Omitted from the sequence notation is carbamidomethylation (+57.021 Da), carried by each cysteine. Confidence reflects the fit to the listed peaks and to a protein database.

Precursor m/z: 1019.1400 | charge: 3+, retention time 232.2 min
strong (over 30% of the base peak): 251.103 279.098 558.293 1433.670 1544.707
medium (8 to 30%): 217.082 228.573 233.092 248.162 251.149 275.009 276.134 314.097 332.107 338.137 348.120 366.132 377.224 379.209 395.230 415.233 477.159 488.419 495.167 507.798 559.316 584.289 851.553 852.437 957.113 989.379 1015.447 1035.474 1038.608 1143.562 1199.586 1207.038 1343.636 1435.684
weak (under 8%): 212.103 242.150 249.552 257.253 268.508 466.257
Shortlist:
- YDSEFQTMLQHLQPTAENAYEYFTK at M+1: 0.85
- another sequence or form: 0.15
Modifications: none
Intensity explained: 64%
Bonds covered: 8 of 24
Protein: Bcl-2 homologous antagonist/killer (BAK1, Q16611)
Position in protein: 89-113
Species: Homo sapiens
Fragment annotation:
mz,ion
217.082,SE internal
242.150,LQ internal
248.162,y2
251.103,a2
251.149,HL internal
276.134,FQ internal
279.098,b2
314.097,DSE-H2O internal
332.107,DSE internal
338.137,a3
348.120,b3-H2O
366.132,b3
377.224,y3-H2O
379.209,LQH internal
395.230,y3
477.159,b4-H2O
495.167,b4
558.293,y4
1035.474,y8
1433.670,y12
1544.707,y13-NH3

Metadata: The sample was sourced from Homo sapiens. The sample: material: colon mucosa biopsy (sigmoid); clinical group: ulcerative colitis (non-inflamed tissue); method: nanoLC C18, Q Exactive Plus, positive DDA, label-free. Enzyme used for proteolysis: trypsin. Fragmented using HCD.